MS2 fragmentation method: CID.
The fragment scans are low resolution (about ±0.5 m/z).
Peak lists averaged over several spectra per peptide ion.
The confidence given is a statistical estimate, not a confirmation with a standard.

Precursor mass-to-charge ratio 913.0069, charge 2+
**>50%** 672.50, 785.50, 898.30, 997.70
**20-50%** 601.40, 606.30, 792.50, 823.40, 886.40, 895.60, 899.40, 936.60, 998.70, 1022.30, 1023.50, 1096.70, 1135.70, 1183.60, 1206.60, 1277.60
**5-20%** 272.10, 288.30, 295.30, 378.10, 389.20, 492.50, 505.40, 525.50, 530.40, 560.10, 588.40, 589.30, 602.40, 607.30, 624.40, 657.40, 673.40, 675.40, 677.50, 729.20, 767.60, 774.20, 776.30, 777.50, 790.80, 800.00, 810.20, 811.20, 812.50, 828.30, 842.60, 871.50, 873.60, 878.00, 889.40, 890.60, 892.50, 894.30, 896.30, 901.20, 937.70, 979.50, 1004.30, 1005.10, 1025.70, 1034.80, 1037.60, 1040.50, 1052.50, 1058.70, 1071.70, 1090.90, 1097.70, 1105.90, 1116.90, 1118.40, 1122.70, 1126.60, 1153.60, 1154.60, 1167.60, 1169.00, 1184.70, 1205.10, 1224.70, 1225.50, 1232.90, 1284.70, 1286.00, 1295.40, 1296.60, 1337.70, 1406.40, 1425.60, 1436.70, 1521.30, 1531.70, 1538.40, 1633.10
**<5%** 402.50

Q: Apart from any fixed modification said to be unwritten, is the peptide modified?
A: Yes. Present: cyclisation to pyroglutamate on E1.

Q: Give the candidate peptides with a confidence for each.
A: E[Glu->pyro-Glu]VGDGTTSVVIIAAELLR, almost certain, 99%

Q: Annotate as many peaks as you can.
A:
* 288.30 = y2
* 530.40 = y4
* 601.40 = y5
* 602.40 = y5 iso1
* 624.40 = b7-H2O
* 672.50 = y6
* 673.40 = y6 iso1
* 729.20 = b8
* 767.60 = y7-H2O
* 785.50 = y7
* 828.30 = b9
* 898.30 = y8
* 899.40 = y8 iso1
* 979.50 = y9-H2O
* 997.70 = y9
* 998.70 = y9 iso1
* 1040.50 = b11
* 1096.70 = y10
* 1097.70 = y10 iso1
* 1135.70 = b12-H2O
* 1153.60 = b12
* 1154.60 = b12 iso1
* 1183.60 = y11
* 1184.70 = y11 iso1
* 1206.60 = b13-H2O
* 1224.70 = b13
* 1277.60 = b14-H2O
* 1284.70 = y12

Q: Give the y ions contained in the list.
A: y2, y4, y5, y6, y7, y8, y9, y10, y11 and y12.

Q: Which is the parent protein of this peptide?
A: T-complex protein 1 subunit alpha (cct1, O94501), residues 90 to 107.

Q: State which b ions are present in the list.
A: b8, b9, b11, b12 and b13.

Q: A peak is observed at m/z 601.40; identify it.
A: At m/z 601.40 the ion is y5, which denotes the last 5 residues (AELLR), charge 1+.